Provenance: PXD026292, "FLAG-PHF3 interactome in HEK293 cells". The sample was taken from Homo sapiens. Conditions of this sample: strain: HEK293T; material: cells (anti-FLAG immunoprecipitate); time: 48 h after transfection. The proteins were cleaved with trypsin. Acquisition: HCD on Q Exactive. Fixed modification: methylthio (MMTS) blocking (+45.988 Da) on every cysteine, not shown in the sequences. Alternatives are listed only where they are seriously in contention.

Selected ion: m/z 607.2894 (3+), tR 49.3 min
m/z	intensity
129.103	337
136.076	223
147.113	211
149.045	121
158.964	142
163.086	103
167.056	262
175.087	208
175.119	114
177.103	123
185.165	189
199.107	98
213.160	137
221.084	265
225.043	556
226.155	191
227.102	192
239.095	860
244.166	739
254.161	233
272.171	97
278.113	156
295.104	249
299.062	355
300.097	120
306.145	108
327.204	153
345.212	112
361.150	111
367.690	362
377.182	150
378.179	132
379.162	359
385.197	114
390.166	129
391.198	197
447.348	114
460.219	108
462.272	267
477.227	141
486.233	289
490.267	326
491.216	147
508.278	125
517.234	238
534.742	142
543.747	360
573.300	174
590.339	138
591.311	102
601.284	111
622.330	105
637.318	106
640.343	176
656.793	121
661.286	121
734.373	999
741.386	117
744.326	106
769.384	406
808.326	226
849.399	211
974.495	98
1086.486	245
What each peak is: {"129.103": "y1-H2O", "136.076": "imm. Y", "147.113": "y1", "199.107": "int. TP", "226.155": "y2-H2O", "227.102": "int. PE", "244.166": "y2", "254.161": "b2", "327.204": "y3-H2O", "345.212": "y3", "367.690": "y6^2+", "385.197": "b6^2+", "390.166": "int. PEY", "477.227": "b7-H2O^2+", "486.233": "b7^2+", "490.267": "y4-H2O", "491.216": "int. PEYT", "508.278": "y4", "517.234": "y8-H2O^2+", "534.742": "b8-H2O^2+", "543.747": "b8^2+", "601.284": "precursor-H2O^3+", "622.330": "b5-H2O", "637.318": "y5", "640.343": "b5", "656.793": "b10^2+", "734.373": "y6", "741.386": "a6", "769.384": "b6", "849.399": "y7", "1086.486": "b8"}
Putative peptide: RPKEEEW[+15.9949]DPEYTPK, probability 0.90
Modifications: oxidation on W7 | Precursor mass error: +2.2 ppm | Species: Homo sapiens | Order not fixed by the main ion series: R1-P2, K3-E5